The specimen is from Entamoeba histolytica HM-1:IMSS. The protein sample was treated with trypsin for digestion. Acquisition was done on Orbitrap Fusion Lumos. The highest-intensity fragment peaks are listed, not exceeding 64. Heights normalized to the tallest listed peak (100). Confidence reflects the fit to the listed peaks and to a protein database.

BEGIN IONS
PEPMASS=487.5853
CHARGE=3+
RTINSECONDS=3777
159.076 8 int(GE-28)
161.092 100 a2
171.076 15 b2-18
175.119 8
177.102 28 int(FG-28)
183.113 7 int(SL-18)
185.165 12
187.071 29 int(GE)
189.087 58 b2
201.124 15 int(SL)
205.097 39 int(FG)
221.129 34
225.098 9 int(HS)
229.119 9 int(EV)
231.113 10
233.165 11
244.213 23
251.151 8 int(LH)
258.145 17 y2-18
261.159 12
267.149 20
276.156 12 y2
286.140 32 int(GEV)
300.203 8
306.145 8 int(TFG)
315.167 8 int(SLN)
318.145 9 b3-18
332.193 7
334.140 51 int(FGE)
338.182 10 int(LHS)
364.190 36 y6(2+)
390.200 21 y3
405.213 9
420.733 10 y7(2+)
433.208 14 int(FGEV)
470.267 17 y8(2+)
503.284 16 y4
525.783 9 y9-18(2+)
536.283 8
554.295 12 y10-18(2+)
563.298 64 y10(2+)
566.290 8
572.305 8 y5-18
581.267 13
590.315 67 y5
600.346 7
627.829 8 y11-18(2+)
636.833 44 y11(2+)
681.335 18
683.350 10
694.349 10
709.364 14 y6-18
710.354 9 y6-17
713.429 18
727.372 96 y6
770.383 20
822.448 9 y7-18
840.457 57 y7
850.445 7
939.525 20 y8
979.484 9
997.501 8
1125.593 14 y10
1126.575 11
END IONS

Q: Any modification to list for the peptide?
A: No.

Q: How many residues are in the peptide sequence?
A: 13 residues.

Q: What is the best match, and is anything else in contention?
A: STFGEVLHSLNEK 99%

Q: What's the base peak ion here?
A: The annotation at m/z 161.092 is a2, which stands for the first 2 residues (ST), charge 1+, minus CO.

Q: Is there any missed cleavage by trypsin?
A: None present.